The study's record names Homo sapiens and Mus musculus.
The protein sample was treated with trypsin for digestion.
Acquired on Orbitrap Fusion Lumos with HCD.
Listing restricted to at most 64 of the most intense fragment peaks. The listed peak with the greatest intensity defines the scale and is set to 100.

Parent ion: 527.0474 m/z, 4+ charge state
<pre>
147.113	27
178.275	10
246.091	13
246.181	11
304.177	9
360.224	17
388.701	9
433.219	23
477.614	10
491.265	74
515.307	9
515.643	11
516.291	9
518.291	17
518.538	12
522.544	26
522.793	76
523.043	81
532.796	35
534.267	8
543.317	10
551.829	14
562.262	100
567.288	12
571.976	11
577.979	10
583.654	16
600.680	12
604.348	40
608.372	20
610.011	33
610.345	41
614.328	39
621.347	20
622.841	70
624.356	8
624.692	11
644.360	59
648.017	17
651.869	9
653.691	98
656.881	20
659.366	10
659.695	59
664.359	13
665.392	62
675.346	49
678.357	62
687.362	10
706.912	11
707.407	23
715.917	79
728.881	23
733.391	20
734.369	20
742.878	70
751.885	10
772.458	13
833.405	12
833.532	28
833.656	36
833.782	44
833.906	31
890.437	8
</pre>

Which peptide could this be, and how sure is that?
RFEELTNLIRTIRNAMK
Chance of being right: 99%

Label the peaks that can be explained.
562.26 is b4 | 653.69 is b16³⁺ | 523.04 is precursor-NH3⁴⁺+i | 715.92 is y12²⁺ | 522.79 is precursor-NH3⁴⁺ | 665.39 is y11²⁺ | 675.35 is b5 | 610.35 is b15³⁺+i | 610.01 is b15³⁺ | 147.11 is y1 | 522.54 is precursor-H2O⁴⁺ | 433.22 is b3 | 707.41 is y12-NH3²⁺ | 656.88 is y11-NH3²⁺ | 608.37 is y10²⁺ | 551.83 is y9²⁺ | 772.46 is y13²⁺ | 515.64 is y13³⁺+i | 706.91 is y12-H2O²⁺ | 543.32 is y9-NH3²⁺ | 477.61 is y12³⁺ | 515.31 is y13³⁺ | 388.70 is b6²⁺ | 304.18 is b2 | 534.27 is a4 | 890.44 is b7

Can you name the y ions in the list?
y1, y9, y10, y11, y12 and y13.

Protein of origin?
Eukaryotic translation initiation factor 3 subunit C-like protein (EIF3CL, B5ME19, Homo sapiens), residues 56 to 72 (shared; other genes: 2).

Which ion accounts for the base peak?
Identity of m/z 562.262: b4 - the first 4 residues (RFEE), charge 1+.